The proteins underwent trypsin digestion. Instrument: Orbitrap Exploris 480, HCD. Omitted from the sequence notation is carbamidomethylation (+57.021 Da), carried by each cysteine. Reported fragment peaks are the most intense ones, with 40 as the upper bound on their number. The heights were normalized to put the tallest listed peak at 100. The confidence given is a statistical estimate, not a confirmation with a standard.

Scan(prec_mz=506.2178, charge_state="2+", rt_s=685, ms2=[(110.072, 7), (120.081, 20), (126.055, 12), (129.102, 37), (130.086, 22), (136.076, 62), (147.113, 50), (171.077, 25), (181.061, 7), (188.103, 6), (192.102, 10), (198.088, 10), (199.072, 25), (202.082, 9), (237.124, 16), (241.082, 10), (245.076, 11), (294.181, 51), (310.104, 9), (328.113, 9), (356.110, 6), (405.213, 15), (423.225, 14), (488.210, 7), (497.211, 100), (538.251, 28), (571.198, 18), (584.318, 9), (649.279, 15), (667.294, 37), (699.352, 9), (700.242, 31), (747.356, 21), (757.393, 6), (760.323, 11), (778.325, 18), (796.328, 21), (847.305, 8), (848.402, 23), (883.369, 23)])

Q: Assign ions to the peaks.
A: {"497.211": "p-H2O++", "294.181": "y2", "147.113": "y1", "129.102": "y1-H2O", "667.294": "y5", "700.242": "b6-H2O", "538.251": "y4", "199.072": "b2-NH3", "883.369": "y7", "130.086": "y1-NH3", "120.081": "immonium F", "571.198": "b5-H2O", "778.325": "y6-H2O", "405.213": "y3-H2O", "649.279": "y5-H2O", "423.225": "y3", "245.076": "int(ED)", "198.088": "b2-H2O", "328.113": "b3-NH3", "847.305": "b7-H2O", "188.103": "a2"}

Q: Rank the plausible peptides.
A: QSEEDEFK
Reliability: 0.99

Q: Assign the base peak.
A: At m/z 497.211 the ion is p-H2O++, which denotes the whole peptide after loss of water.